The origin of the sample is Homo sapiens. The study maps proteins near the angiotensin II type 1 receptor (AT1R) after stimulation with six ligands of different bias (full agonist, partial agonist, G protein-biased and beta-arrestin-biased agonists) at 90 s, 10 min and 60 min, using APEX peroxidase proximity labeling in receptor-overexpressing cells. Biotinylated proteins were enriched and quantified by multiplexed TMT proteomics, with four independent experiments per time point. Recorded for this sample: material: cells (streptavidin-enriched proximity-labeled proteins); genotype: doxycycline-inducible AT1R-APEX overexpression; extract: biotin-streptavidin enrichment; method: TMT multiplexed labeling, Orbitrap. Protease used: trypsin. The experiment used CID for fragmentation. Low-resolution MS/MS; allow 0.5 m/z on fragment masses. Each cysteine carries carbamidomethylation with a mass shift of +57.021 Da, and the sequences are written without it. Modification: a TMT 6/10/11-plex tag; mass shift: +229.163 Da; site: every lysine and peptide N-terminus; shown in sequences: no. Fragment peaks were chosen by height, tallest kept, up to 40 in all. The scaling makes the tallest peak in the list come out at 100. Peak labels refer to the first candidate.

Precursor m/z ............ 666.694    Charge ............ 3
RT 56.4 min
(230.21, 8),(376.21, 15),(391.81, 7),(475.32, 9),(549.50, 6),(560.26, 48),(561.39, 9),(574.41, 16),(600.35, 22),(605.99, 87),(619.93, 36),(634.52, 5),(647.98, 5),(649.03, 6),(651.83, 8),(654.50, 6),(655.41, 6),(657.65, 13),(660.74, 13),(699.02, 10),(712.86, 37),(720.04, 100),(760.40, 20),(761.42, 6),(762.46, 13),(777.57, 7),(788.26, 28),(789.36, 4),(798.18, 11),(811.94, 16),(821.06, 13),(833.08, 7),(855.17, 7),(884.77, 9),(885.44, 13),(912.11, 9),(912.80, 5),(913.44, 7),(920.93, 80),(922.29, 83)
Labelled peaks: y(1) +K (376.21) | y(2) +V (475.32) | y(3) +V (574.41) | y(5) +GE (760.40) | y(7)++ +WE[+21.9819] (549.50) | y(8)++ +L (605.99) | y(10)++ +VE (720.04) | y(11)++ +D (777.57) | b(3) +SQD (560.26) | b(5) +VE (788.26) | b(8)++ +LWE[+21.9819] (619.93) | b(10)++ +GE (712.86) | b(11)++ +V (762.46) | b(12)++ +V (811.94) | prec-H2O+++ (660.74) | b(3) M+1 (561.39) | y(5) M+1 (761.42) | b(5) M+1 (789.36)
Best match: SQDVELWEGEVVK and a sodium ion in place of a proton (+21.982 Da), position not fixed by the fragments (fairly confident)
Taxon: Homo sapiens